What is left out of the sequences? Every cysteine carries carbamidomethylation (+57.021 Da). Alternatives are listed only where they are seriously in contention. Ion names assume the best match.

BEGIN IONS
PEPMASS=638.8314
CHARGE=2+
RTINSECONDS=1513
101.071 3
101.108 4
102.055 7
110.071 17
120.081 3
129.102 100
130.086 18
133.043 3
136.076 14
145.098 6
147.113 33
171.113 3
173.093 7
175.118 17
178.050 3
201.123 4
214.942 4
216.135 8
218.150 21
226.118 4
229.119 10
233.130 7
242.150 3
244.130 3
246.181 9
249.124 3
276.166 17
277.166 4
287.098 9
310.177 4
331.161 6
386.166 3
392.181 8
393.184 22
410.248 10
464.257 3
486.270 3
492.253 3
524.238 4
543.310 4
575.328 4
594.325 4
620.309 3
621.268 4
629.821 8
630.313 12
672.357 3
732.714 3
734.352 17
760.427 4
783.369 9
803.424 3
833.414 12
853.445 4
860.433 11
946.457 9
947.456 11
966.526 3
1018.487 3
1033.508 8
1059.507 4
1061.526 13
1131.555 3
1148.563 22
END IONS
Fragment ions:
  147.11 y1 +K
  218.15 y2 +A
  620.31 y5 +CEI
  734.35 y6 +N
  833.41 y7 +V
  1061.53 y9 +DL
  1148.56 y10 +S
  216.14 b2 +KS
  331.16 b3 +D
  543.31 b5 +LV
  1059.51 b9
  129.10 y1-H2O
  130.09 y1-NH3
  201.12 y2-NH3
  101.11 a1
  629.82 parent-H2O(2+)
  630.31 parent-NH3(2+)
  102.06 imm(E)
  133.04 imm(C(cam))
Match: KSDLVNCEIAK
Posterior probability: 99%
PTMs: only the fixed ones
Elemental formula: C53H93N15O19S
Theoretical neutral mass: 1275.6493 Da
Precursor mass error: -0.8 ppm
Matched intensity: 51%

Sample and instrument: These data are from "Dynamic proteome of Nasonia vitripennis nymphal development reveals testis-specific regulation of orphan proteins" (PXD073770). This sample is of Nasonia vitripennis origin. Cleaved with trypsin. Note that the instrument was Q Exactive HF.